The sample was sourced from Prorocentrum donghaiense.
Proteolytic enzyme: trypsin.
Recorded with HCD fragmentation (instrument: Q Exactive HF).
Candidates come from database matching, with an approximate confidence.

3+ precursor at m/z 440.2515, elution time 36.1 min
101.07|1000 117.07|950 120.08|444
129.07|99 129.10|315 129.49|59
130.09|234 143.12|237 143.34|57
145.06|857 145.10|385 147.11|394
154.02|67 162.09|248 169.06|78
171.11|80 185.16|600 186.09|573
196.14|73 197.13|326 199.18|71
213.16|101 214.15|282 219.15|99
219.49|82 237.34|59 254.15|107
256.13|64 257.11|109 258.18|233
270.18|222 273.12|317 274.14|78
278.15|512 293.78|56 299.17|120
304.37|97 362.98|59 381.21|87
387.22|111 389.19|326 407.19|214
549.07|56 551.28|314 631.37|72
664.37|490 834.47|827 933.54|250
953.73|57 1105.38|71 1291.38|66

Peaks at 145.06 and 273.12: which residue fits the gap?
Measured gap 128.06 versus residue mass 128.06: a match to glutamine (Q).

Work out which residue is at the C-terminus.
Lysine, written K.

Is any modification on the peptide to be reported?
Yes. To report: oxidation on M11.

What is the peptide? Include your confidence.
SGQIVGILKEM[Oxidation]K
Confidence: confident, 99%

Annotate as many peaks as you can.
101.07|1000 [imm(Q)] 117.07|950 [a2] 120.08|444 [?]
129.07|99 [?] 129.10|315 [y1-H2O] 129.49|59 [?]
130.09|234 [y1-NH3] 143.12|237 [?] 143.34|57 [?]
145.06|857 [b2] 145.10|385 [?] 147.11|394 [y1]
154.02|67 [?] 162.09|248 [?] 169.06|78 [?]
171.11|80 [?] 185.16|600 [?] 186.09|573 [?]
196.14|73 [?] 197.13|326 [?] 199.18|71 [?]
213.16|101 [?] 214.15|282 [?] 219.15|99 [?]
219.49|82 [?] 237.34|59 [?] 254.15|107 [?]
256.13|64 [?] 257.11|109 [?] 258.18|233 [?]
270.18|222 [internal IVG] 273.12|317 [b3] 274.14|78 [?]
278.15|512 [?] 293.78|56 [?] 299.17|120 [internal GQI]
304.37|97 [?] 362.98|59 [?] 381.21|87 [?]
387.22|111 [?] 389.19|326 [?] 407.19|214 [?]
549.07|56 [?] 551.28|314 [y4] 631.37|72 [?]
664.37|490 [y5] 834.47|827 [y7] 933.54|250 [y8]
953.73|57 [?] 1105.38|71 [?] 1291.38|66 [?]

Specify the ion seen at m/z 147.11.
It is y1 at m/z 147.11: the last residue (K), charge 1+.

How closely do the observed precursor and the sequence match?
The expected m/z is 440.2515, making the error 0.0 ppm.

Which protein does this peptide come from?
Uncharacterized protein (PCOR1329_LOCUS59557, A0ABN9VR52, Prorocentrum cordatum), residues 205 to 216.